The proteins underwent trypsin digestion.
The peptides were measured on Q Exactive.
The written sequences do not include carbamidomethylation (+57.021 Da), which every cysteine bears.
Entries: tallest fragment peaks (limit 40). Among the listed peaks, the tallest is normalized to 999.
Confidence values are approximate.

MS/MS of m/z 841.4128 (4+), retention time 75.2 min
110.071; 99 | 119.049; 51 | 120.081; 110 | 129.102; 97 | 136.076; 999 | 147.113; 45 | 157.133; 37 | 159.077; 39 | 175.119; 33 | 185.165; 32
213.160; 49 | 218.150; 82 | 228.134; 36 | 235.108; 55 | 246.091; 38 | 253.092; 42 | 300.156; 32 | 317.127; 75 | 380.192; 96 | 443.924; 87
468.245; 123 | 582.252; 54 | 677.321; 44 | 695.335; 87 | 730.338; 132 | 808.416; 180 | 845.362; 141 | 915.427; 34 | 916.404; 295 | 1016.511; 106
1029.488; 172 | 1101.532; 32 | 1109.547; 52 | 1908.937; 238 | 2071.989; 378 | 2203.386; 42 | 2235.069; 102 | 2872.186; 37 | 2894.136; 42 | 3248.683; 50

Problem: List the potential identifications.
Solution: ELHDSLLYGVEGQRPDVYYVLADFDSYAK
Assignment confidence: high

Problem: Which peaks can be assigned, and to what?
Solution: 110.071 is Imm-H | 120.081 is Imm-F | 129.102 is y1-H2O | 136.076 is Imm-Y | 147.113 is y1 | 185.165 is internal VL-CO | 213.160 is internal VL | 218.150 is y2 | 235.108 is internal YA | 253.092 is internal HD | 300.156 is internal LAD | 380.192 is b3 | 468.245 is y4 | 582.252 is b5 | 677.321 is b6-H2O | 695.335 is b6 | 730.338 is y6 | 808.416 is b7 | 845.362 is y7 | 916.404 is y8 | 1029.488 is y9 | 1908.937 is b17 | 2071.989 is b18 | 2235.069 is b19

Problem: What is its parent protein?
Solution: Alpha-1,4 glucan phosphorylase (glgP, A0A0B7H314, Treponema phagedenis), residues 738 to 766.

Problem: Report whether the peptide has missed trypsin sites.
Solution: Zero.